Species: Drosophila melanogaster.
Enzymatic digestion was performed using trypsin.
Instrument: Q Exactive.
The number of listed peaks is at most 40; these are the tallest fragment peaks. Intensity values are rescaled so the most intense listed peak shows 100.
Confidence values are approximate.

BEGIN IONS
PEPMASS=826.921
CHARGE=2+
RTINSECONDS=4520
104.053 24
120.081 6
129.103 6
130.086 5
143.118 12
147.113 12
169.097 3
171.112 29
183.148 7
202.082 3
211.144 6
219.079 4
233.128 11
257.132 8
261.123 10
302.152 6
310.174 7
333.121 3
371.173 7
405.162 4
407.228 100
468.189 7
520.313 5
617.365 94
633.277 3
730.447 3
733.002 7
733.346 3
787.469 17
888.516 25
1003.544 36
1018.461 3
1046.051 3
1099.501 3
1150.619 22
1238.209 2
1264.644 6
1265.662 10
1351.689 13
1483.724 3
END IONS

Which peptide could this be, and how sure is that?
1. VAMSNFDTGIPLPYK	confident, 99%

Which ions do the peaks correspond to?
147.113 → y1
310.174 → y2
407.228 → y3
520.313 → y4
617.365 → y5
730.447 → y6
787.469 → y7
888.516 → y8
1003.544 → y9
1150.619 → y10
1264.644 → y11
1351.689 → y12
171.112 → b2
302.152 → b3
129.103 → y1-H2O
130.086 → y1-NH3
733.346 → y13-NH3^2
371.173 → b4-H2O
1018.461 → b10-H2O
143.118 → a2
183.148 → internal IP-CO
202.082 → internal SN
211.144 → internal IP
219.079 → internal MS
233.128 → internal PY-CO
261.123 → internal PY
333.121 → internal MSN
104.053 → Imm-M
120.081 → Imm-F

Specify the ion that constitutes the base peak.
m/z 407.228: y3, the last 3 residues (PYK), charge 1+.

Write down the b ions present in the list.
b2 and b3.